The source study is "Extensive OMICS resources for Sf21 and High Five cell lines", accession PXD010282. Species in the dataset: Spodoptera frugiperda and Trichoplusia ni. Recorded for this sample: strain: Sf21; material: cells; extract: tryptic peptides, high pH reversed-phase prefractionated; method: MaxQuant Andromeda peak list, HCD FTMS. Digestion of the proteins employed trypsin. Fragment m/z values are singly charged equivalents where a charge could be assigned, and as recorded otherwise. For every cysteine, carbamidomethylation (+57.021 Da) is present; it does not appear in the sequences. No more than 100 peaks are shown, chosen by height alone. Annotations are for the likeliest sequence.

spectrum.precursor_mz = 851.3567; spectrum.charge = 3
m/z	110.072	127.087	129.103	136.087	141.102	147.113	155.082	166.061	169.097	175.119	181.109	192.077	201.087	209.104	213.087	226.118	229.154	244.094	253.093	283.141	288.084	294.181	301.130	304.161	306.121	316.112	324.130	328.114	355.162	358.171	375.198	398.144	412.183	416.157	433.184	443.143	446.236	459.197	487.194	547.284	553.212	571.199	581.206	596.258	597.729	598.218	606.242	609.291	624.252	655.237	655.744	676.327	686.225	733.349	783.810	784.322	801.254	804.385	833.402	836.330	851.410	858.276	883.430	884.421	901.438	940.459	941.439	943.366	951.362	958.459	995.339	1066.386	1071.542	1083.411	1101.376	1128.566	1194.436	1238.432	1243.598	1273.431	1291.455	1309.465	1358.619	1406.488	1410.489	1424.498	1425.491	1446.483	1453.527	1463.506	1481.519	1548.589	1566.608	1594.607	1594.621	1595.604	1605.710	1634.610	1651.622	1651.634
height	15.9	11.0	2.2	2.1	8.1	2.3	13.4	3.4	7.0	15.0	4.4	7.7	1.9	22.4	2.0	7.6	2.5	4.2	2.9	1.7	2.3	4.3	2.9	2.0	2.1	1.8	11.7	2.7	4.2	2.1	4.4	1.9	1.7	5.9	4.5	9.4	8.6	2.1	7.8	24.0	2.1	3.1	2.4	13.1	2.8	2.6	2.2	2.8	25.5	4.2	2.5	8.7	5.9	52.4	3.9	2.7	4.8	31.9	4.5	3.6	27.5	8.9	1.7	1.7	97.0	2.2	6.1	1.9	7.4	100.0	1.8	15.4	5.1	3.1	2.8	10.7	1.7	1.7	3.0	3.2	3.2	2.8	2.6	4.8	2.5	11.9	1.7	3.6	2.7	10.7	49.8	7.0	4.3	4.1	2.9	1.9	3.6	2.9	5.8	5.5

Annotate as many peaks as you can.
110.072 imm H | 127.087 int(GP-CO) | 141.102 int(PA-CO) | 155.082 int(GP) | 169.097 int(PA) | 175.119 y_1 | 181.109 a_2 | 201.087 int(AE) | 209.104 b_2 | 213.087 int(PD) | 226.118 int(GPA) | 244.094 int(DQ) | 253.093 int(HD) | 283.141 int(GPAG) | 288.084 int(DDG) | 301.130 int(YH) | 304.161 y_2 | 306.121 b_3-H2O | 324.130 b_3 | 328.114 int(PDD) | 355.162 int(PAGE) | 358.171 y_3-NH3 | 375.198 y_3 | 416.157 int(HDY) | 443.143 int(PDDD) | 446.236 y_4 | 459.197 a_4 | 487.194 b_4 | 547.284 y_5 | 553.212 int(HDYH) | 571.199 int(PDDDQ) | 596.258 a_5 | 597.729 b_10^2 | 606.242 b_5-H2O | 624.252 b_5 | 655.237 b_11^2 | 655.744 b_11^2+i | 676.327 y_6 | 686.225 int(PDDDQD) | 733.349 y_7 | 804.385 y_8 | 836.330 b_7 | 883.430 y_9-H2O | 901.438 y_9 | 941.439 y_10-NH3 | 951.362 b_8 | 958.459 y_10 | 1066.386 b_9 | 1071.542 y_11 | 1128.566 y_12 | 1194.436 b_10 | 1243.598 y_13 | 1291.455 b_11-H2O | 1309.465 b_11 | 1358.619 y_14 | 1406.488 b_12-H2O | 1424.498 b_12 | 1425.491 b_12+i | 1453.527 a_13 | 1463.506 b_13-H2O | 1481.519 b_13 | 1566.608 a_14 | 1594.607 b_14 | 1595.604 b_14+i | 1634.610 b_15-NH3 | 1651.622 b_15

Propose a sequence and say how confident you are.
AHDYHPDDDQDDGLGPAGETAAER [confident, 99%]

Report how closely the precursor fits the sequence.
Against the calculated m/z of 851.3567, the error is 0.0 ppm.

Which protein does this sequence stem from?
Branchpoint-bridging protein (LOC118270041, A0A9R0EC58, Spodoptera frugiperda), residues 207 to 230 (shared; other genes: 1).

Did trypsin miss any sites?
Zero missed sites.